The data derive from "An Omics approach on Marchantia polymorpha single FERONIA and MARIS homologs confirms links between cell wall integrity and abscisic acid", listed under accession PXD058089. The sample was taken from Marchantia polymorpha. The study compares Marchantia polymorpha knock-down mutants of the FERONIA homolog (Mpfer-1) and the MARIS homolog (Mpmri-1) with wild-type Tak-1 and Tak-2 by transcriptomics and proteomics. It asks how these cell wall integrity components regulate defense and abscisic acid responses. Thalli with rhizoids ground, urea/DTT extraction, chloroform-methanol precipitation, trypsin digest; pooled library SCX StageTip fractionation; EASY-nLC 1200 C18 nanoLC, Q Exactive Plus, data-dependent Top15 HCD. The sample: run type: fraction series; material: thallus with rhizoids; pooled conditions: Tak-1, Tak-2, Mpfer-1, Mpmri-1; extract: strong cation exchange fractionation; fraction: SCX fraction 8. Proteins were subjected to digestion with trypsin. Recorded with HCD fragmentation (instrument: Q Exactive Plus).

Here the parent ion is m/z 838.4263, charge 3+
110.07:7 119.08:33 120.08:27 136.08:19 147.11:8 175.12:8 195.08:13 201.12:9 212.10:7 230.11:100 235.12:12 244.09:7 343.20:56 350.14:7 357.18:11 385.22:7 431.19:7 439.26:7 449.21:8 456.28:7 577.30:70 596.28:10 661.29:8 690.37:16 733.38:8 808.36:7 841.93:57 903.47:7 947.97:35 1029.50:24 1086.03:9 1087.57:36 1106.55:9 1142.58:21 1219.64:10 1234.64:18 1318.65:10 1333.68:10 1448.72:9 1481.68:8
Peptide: TQLLYPDPHDVFPSNVLPGFEK (near certain, 99%)
Molecular formula: C118H173N27O34 | Monoisotopic mass: 2512.2638 Da | Precursor mass error: -2.7 ppm | Matched intensity: 78% | Backbone bonds with an ion: 10 of 21 | Precursor neutral mass: 2512.257 Da | Residues whose order the peaks leave open: T1-Q2, P6-D7, P8-V11, P13-V16, P18-E21
Explained peaks:
110.07 → immonium H
120.08 → immonium F
136.08 → immonium Y
147.11 → y1
212.10 → b2-H2O
230.11 → b2
235.12 → int PH
343.20 → b3
350.14 → int DPH
431.19 → int PGFE
439.26 → b4-NH3
449.21 → int PHDV
456.28 → b4
577.30 → y5
596.28 → int PHDVF
661.29 → int PDPHDV
690.37 → y6
841.93 → y15++
947.97 → y17++
1029.50 → y18++
1086.03 → y19++
1087.57 → y10
1142.58 → y20++
1234.64 → y11